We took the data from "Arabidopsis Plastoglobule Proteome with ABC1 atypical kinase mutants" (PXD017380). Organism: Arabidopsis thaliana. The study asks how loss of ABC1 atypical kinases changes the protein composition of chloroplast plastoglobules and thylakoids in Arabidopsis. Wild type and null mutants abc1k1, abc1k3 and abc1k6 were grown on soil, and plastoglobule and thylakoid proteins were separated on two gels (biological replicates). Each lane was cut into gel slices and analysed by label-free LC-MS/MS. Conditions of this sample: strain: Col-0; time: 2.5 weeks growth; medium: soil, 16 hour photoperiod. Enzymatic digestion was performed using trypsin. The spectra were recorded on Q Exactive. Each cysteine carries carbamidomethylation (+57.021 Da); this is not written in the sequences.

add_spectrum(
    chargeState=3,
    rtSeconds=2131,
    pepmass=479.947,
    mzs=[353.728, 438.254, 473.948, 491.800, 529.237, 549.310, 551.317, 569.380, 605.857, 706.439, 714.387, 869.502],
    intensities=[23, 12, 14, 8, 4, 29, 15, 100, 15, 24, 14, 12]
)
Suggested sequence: QVIDLYHPLALR
Reliability: 0.99
PTMs: none; Formula: C67H108N18O17; Intensity explained: 94%; Bonds covered: 6 of 11; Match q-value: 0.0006; Observed mass: 1436.819 Da; Order not shown by the fragments: Q1-V2, P8-R12
Marked peaks:
* 353.728 = y6²⁺
* 473.948 = precursor-H2O³⁺
* 491.800 = y8²⁺
* 549.310 = y9²⁺
* 551.317 = b5-H2O
* 569.380 = y5
* 605.857 = y10²⁺
* 706.439 = y6
* 714.387 = b6-H2O
* 869.502 = y7